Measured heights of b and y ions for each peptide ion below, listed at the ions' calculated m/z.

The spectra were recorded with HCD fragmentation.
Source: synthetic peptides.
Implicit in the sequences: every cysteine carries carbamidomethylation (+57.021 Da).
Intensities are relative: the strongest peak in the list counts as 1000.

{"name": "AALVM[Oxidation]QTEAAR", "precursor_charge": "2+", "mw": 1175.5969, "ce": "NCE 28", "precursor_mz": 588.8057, "peaks": [[143.081,80,"b2"],[175.119,60,"y1"],[246.156,50,"y2"],[256.166,610,"b3"],[317.193,90,"y3"],[355.234,140,"b4"],[411.692,280,"y7^2+"],[446.236,100,"y4"],[461.227,340,"y8^2+"],[502.269,50,"b5"],[517.769,340,"y9^2+"],[547.283,210,"y5"],[553.287,50,"y10^2+"],[630.328,20,"b6"],[675.342,420,"y6"],[731.376,30,"b7"],[822.377,1000,"y7"],[921.446,420,"y8"],[1034.530,90,"y9"]]}

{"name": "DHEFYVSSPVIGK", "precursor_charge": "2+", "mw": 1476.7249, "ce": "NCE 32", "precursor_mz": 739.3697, "peaks": [[147.113,80,"y1"],[204.134,360,"y2"],[253.093,1000,"b2"],[317.218,300,"y3"],[382.136,740,"b3"],[396.172,40,"b6^2+"],[416.287,20,"y4"],[483.204,10,"b8^2+"],[513.340,320,"y5"],[529.204,270,"b4"],[600.372,100,"y6"],[681.856,60,"y12^2+"],[687.404,220,"y7"],[692.267,240,"b5"],[786.472,170,"y8"],[791.336,170,"b6"],[878.368,40,"b7"],[949.535,190,"y9"],[965.400,70,"b8"],[1062.453,10,"b9"],[1096.604,210,"y10"],[1161.521,80,"b10"],[1225.646,160,"y11"],[1274.605,20,"b11"]]}

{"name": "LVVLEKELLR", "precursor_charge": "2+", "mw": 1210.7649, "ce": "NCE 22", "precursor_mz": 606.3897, "peaks": [[175.119,120,"y1"],[213.160,360,"b2"],[288.203,40,"y2"],[312.228,230,"b3"],[401.287,60,"y3"],[425.312,70,"b4"],[450.779,160,"y7^2+"],[500.314,1000,"y8^2+"],[530.330,140,"y4"],[549.848,110,"y9^2+"],[554.355,110,"b5"],[658.425,210,"y5"],[682.450,30,"b6"],[787.467,260,"y6"],[811.492,50,"b7"],[900.551,330,"y7"],[924.576,50,"b8"],[999.620,310,"y8"],[1037.661,50,"b9"]]}

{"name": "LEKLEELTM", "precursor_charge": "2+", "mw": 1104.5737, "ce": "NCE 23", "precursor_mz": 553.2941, "peaks": [[150.058,743,"y1"],[243.134,257,"b2"],[251.106,1000,"y2"],[364.190,81,"y3"],[371.229,54,"b3"],[428.245,122,"b7^2+"],[478.769,527,"b8^2+"],[484.313,68,"b4"],[493.233,108,"y4"],[613.356,311,"b5"],[622.275,27,"y5"],[735.359,41,"y6"],[742.398,216,"b6"],[855.482,743,"b7"],[863.454,297,"y7"],[956.530,541,"b8"],[992.497,81,"y8"]]}

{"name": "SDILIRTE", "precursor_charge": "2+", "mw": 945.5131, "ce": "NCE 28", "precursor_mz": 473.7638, "peaks": [[148.060,20,"y1"],[203.066,190,"b2"],[249.108,40,"y2"],[316.150,270,"b3"],[316.192,20,"y5^2+"],[372.734,40,"y6^2+"],[405.209,200,"y3"],[429.234,70,"b4"],[518.293,800,"y4"],[631.377,1000,"y5"],[698.420,40,"b6"],[744.461,320,"y6"],[859.488,30,"y7"]]}

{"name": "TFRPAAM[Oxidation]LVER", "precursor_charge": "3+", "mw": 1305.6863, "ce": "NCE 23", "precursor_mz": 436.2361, "peaks": [[175.119,80,"y1"],[202.119,40,"y3^2+"],[249.123,70,"b2"],[258.661,90,"y4^2+"],[287.161,30,"b5^2+"],[304.162,280,"y2"],[322.679,190,"b6^2+"],[332.178,220,"y5^2+"],[367.697,40,"y6^2+"],[396.197,830,"b7^2+"],[403.230,830,"y3"],[405.224,110,"b3"],[451.742,100,"y8^2+"],[452.739,150,"b8^2+"],[516.314,1000,"y4"],[529.792,780,"y9^2+"],[573.314,190,"b5"],[603.327,530,"y10^2+"],[644.352,760,"b6"],[663.349,140,"y5"],[734.387,30,"y6"],[791.387,330,"b7"],[904.471,90,"b8"]]}

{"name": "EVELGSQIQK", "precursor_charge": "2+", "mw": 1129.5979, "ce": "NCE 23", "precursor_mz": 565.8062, "peaks": [[147.113,350,"y1"],[229.118,230,"b2"],[275.171,130,"y2"],[358.161,200,"b3"],[387.229,70,"y7^2+"],[388.255,80,"y3"],[451.751,60,"y8^2+"],[603.346,160,"y5"],[660.367,1000,"y6"],[773.452,420,"y7"],[856.441,70,"b8"],[902.494,560,"y8"]]}